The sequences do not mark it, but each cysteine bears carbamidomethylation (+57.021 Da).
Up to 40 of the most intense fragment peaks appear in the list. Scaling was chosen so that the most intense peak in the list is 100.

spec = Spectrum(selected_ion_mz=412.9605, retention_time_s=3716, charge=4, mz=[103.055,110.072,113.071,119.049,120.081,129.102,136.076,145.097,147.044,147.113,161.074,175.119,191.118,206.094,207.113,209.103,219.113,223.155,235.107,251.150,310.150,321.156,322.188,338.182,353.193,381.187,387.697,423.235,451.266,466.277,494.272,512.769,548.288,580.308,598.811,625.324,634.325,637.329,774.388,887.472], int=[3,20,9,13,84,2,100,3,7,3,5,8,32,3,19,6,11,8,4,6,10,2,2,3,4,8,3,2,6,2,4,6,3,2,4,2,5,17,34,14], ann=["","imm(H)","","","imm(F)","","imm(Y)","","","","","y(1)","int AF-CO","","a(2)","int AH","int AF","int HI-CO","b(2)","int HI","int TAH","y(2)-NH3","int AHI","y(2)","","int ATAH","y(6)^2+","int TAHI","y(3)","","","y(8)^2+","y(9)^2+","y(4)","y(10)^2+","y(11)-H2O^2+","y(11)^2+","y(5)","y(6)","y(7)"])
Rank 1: YAFATAHIHGEIYR (0.99)
Modified residues: none; Elemental formula: C77H109N21O20; Calculated mass: 1647.8158 Da; Precursor error: -1.7 ppm; Matched intensity: 88%; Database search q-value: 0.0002; Measured neutral mass: 1647.813 Da

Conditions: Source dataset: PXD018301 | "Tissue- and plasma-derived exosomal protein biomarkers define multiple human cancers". Species in the dataset: Homo sapiens and Mus musculus. Sample conditions: strain: Pan02 (pancreatic cancer cell line); material: exosomes from cell culture supernatant; extract: sequential ultracentrifugation, tryptic digest. Digestion protease: trypsin. Fragment ions were generated by HCD.